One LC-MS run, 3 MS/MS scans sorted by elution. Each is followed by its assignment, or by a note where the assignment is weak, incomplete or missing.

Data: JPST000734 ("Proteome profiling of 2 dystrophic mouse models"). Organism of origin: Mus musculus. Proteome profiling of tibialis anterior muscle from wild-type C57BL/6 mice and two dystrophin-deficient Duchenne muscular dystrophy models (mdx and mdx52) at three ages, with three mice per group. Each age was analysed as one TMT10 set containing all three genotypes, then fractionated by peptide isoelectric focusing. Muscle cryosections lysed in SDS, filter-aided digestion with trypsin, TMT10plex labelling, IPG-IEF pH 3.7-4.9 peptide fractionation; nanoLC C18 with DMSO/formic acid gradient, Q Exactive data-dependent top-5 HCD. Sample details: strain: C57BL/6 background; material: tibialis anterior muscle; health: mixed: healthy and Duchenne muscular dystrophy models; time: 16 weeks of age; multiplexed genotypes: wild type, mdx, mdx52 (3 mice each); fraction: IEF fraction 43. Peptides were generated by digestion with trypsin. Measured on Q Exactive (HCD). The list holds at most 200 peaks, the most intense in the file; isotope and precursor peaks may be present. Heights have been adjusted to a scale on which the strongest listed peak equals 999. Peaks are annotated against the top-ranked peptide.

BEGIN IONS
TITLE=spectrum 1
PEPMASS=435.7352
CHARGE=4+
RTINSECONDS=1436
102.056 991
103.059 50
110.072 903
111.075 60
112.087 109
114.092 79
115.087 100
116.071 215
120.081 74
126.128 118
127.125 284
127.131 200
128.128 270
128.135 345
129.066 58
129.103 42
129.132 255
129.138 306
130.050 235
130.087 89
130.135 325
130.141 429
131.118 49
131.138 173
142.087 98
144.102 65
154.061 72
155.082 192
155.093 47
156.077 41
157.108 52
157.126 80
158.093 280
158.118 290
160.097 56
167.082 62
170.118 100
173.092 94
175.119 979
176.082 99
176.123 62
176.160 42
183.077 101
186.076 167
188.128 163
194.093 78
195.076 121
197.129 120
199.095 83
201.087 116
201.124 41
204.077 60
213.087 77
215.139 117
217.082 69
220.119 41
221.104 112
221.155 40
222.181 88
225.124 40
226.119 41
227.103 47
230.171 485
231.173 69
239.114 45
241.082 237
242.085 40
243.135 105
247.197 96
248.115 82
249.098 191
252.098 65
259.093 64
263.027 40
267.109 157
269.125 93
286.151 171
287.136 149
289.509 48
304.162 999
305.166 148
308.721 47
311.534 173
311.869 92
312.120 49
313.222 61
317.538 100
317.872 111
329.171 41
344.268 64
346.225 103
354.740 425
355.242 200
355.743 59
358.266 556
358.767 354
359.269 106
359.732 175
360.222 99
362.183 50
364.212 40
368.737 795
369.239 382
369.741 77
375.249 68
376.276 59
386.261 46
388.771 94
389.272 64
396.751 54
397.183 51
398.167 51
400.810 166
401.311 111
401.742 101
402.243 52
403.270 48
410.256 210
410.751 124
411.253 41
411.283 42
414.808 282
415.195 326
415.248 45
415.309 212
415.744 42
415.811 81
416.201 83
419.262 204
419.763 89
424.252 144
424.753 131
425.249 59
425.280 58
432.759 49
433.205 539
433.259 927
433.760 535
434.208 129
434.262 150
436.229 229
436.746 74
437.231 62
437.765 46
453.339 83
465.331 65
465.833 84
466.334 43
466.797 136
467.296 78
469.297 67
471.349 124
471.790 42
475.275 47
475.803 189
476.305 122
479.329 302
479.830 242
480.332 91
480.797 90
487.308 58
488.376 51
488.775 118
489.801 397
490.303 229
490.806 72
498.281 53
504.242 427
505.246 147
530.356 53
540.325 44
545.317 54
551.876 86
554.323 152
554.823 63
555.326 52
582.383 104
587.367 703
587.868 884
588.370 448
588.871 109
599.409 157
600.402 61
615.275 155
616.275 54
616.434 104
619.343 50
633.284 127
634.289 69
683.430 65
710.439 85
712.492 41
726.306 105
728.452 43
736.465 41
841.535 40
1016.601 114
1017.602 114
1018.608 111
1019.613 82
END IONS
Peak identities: Imm-E (102.056); Imm-E M+1 (103.059); Imm-H (110.072); Imm-H M+1 (111.075); Imm-R-NH3 (112.087); reporter ion (126.128); reporter ion (127.125); reporter ion (127.131); reporter ion (128.128); reporter ion (128.135); reporter ion (129.132); reporter ion (129.138); reporter ion (130.135); reporter ion (130.141); reporter ion (131.138); y1-H2O (157.108); y1-NH3 (158.093); int. EA-CO (173.092); y1 (175.119); y1 M+1 (176.123); int. EA-H2O (183.077); int. EA (201.087); int. EL-CO (215.139); int. EL-H2O (225.124); whole tag (230.171); whole tag M+1 (231.173); int. HE-CO (239.114); int. EE-H2O (241.082); int. EE-H2O M+1 (242.085); int. EL (243.135); int. HE-H2O (249.098); int. EE (259.093); int. HE (267.109); y2-H2O (286.151); y2-NH3 (287.136); y2 (304.162); y2 M+1 (305.166); b1 (358.266); b1 M+1 (359.269); b4-H2O++ (359.732); b4-NH3++ (360.222); b4++ (368.737); b4++ M+1 (369.239); b4++ M+2 (369.741); y3-H2O (415.195); b5-H2O++ (424.252); b5-H2O++ M+1 (424.753); y3 (433.205); b5++ (433.259); b5++ M+1 (433.760); y3 M+1 (434.208); b5++ M+2 (434.262); b2-H2O (453.339); b2 (471.349); b6-H2O++ (480.797); b6++ (489.801); b6++ M+1 (490.303); b6++ M+2 (490.806); y4 (504.242); y4 M+1 (505.246); b7-H2O++ (545.317); b7++ (554.323); b7++ M+1 (554.823); b7++ M+2 (555.326); b3-NH3 (582.383); b3 (599.409); y5-H2O (615.275); y5-H2O M+1 (616.275); y5 (633.284); y5 M+1 (634.289); b4 (736.465)
ID: [+229.1629]-KIQHELEEAEER, 0.75; K[+229.1629]IQHELEEAEER, 0.10; K[+229.1629]LQHELEEAEER, 0.10

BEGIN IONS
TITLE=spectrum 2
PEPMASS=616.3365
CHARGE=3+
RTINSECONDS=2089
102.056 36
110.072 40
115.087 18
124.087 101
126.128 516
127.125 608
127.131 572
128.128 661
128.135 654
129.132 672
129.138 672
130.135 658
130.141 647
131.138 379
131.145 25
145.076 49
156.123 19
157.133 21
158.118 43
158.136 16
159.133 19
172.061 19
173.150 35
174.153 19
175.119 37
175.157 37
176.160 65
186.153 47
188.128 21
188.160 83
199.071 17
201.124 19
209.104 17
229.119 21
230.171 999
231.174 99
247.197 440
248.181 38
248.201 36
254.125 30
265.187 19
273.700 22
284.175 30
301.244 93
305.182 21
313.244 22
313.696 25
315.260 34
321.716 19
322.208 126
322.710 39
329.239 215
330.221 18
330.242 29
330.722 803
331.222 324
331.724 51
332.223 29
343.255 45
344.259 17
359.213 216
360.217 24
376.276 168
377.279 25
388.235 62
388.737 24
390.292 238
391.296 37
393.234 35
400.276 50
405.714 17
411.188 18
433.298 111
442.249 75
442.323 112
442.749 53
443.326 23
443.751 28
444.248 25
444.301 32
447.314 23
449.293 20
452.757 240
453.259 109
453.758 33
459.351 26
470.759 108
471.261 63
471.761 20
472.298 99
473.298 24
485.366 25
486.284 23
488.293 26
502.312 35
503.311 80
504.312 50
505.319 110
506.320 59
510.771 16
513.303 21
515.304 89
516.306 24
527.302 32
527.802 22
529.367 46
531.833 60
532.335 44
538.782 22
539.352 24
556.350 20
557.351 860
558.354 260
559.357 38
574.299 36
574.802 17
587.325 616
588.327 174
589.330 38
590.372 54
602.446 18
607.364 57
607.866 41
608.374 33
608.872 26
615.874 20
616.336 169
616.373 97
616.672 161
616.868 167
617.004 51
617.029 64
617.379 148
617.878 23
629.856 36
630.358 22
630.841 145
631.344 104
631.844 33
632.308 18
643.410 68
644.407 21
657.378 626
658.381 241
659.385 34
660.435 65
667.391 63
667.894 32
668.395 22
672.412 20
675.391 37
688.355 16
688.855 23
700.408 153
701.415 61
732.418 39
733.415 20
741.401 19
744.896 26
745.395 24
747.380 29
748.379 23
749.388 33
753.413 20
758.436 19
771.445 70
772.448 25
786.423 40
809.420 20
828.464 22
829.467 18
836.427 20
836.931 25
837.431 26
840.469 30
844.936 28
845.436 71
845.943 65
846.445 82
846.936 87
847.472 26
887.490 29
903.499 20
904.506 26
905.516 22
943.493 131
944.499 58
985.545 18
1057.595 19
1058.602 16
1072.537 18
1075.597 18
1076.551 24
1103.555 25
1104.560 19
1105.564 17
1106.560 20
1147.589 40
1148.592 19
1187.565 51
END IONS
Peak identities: Imm-E (102.056); reporter ion (126.128); reporter ion (127.125); reporter ion (127.131); reporter ion (128.128); reporter ion (128.135); reporter ion (129.132); reporter ion (129.138); reporter ion (130.135); reporter ion (130.141); reporter ion (131.138); reporter ion (131.145); whole tag (230.171); whole tag M+1 (231.174); y2-NH3++ (265.187); y2++ (273.700); y3-NH3++ (322.208); y3-NH3++ M+1 (322.710); y3++ (330.722); y3++ M+1 (331.222); y3++ M+2 (331.724); y3++ M+3 (332.223); b1 (359.213); b1 M+1 (360.217); y1 (376.276); y1 M+1 (377.279); y4++ (388.235); y4++ M+1 (388.737); a2 (444.301); y5++ (452.757); y5++ M+1 (453.259); y5++ M+2 (453.758); b2 (472.298); b2 M+1 (473.298); y2-NH3 (529.367); y7++ (538.782); y8++ (574.299); y8++ M+1 (574.802); b3 (587.325); b3 M+1 (588.327); b3 M+2 (589.330); prec+++ (616.336); prec+++ M+1 (616.672); prec+++ M+2 (617.004); y9++ (630.841); y9++ M+1 (631.344); y9++ M+2 (631.844); y3-NH3 (643.410); y3 (660.435); a4 (672.412); y10++ (688.355); y10++ M+1 (688.855); b4 (700.408); b4 M+1 (701.415); y11++ (744.896); y11++ M+1 (745.395); y4-NH3 (758.436); b5 (771.445); b5 M+1 (772.448); b6 (828.464); b6 M+1 (829.467); y5 (904.506); y5 M+1 (905.516); b7 (943.493); b7 M+1 (944.499); b8 (1072.537); y7 (1076.551); y8 (1147.589); y8 M+1 (1148.592); b9 (1187.565)
ID: [+229.1629]-ELDIAGDEDNR[+14.0157]K[+229.1629], 0.90

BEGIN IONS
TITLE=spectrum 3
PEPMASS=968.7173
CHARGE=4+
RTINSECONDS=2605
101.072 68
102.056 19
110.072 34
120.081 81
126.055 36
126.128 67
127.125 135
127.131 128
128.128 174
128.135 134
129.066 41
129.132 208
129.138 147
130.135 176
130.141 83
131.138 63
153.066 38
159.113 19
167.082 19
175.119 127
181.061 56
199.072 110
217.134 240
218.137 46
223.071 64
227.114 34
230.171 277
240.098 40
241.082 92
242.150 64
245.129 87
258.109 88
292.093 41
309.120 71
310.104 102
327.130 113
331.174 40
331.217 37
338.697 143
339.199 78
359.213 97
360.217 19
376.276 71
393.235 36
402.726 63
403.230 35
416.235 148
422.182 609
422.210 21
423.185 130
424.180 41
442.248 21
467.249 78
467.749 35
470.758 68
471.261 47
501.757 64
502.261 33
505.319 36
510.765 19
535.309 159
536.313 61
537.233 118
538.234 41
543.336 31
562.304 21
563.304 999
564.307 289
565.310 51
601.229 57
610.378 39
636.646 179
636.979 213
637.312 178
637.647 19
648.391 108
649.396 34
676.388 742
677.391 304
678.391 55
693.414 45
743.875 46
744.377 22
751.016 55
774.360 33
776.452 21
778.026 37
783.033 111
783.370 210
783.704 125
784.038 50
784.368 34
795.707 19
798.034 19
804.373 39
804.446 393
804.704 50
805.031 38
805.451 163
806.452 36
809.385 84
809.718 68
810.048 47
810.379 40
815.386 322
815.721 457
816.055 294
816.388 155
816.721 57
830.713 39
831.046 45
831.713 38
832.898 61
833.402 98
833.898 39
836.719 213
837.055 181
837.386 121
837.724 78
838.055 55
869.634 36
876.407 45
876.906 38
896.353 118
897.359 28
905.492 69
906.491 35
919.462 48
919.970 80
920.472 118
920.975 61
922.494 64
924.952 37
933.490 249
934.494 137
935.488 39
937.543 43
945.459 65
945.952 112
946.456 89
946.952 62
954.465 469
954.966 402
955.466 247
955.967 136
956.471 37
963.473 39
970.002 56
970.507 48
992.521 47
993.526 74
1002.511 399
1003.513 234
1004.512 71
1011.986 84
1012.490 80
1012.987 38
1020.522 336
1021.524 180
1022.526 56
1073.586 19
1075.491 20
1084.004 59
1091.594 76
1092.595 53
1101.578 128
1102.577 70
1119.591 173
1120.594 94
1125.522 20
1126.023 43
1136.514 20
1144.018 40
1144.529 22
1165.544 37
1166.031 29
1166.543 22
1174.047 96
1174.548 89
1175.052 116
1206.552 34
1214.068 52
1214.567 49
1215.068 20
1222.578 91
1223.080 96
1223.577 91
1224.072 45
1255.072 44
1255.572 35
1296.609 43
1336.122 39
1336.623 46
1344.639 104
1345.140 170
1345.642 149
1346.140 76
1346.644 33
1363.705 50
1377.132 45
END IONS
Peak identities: Imm-Q (101.072); Imm-E (102.056); Imm-F (120.081); reporter ion (126.128); reporter ion (127.125); reporter ion (127.131); reporter ion (128.128); reporter ion (128.135); reporter ion (129.132); reporter ion (129.138); reporter ion (130.135); reporter ion (130.141); reporter ion (131.138); y1 (175.119); int. PF-CO (217.134); int. PF-CO M+1 (218.137); whole tag (230.171); int. QE-H2O (240.098); int. LQ (242.150); int. PF (245.129); int. QE (258.109); a1 (331.217); b1 (359.213); b1 M+1 (360.217); b2 (416.235); y3 (422.182); y3 M+1 (423.185); a3 (535.309); a3 M+1 (536.313); b3 (563.304); b3 M+1 (564.307); b3 M+2 (565.310); int. PPM[+15.9949]SGD (601.229); y15+++ (636.646); y15+++ M+1 (636.979); y15+++ M+2 (637.312); y15+++ M+3 (637.647); a4 (648.391); a4 M+1 (649.396); b4 (676.388); b4 M+1 (677.391); b4 M+2 (678.391); a5 (776.452); y20+++ (804.373); b5 (804.446); y20+++ M+1 (804.704); y20+++ M+2 (805.031); b5 M+1 (805.451); b5 M+2 (806.452); y13++ (832.898); y13++ M+1 (833.402); y13++ M+2 (833.898); y21+++ (836.719); y21+++ M+1 (837.055); y21+++ M+2 (837.386); y21+++ M+3 (837.724); y8 (896.353); y8 M+1 (897.359); a6 (905.492); a6 M+1 (906.491); b6 (933.490); b6 M+1 (934.494); y15-H2O++ (945.459); y15-NH3++ (945.952); y15-NH3++ M+1 (946.456); y15-NH3++ M+2 (946.952); y15++ (954.465); y15++ M+1 (954.966); y15++ M+2 (955.466); y15++ M+3 (955.967); a7 (992.521); a7 M+1 (993.526); b7-H2O (1002.511); b7-H2O M+1 (1003.513); b7-H2O M+2 (1004.512); y16++ (1011.986); y16++ M+1 (1012.490); y16++ M+2 (1012.987); b7 (1020.522); b7 M+1 (1021.524); b7 M+2 (1022.526); y18-NH3++ (1075.491); y18++ (1084.004); a8 (1091.594); a8 M+1 (1092.595); b8-H2O (1101.578); b8-H2O M+1 (1102.577); b8 (1119.591); b8 M+1 (1120.594); b10 (1363.705)
ID: [+229.1629]-EGFLQESVPFPPM[+15.9949]SGDSRPGK[+229.1629]QEGSSQDSC[+57.0215]R selected as M+1, 0.70; [+229.1629]-EGFLQESVPFP[+15.9949]PMSGDSRPGK[+229.1629]QEGSSQDSC[+57.0215]R selected as M+1, 0.10; [+229.1629]-EGFLQESVPFPP[+15.9949]MSGDSRPGK[+229.1629]QEGSSQDSC[+57.0215]R selected as M+1, 0.10
The doubt is over which residue is modified.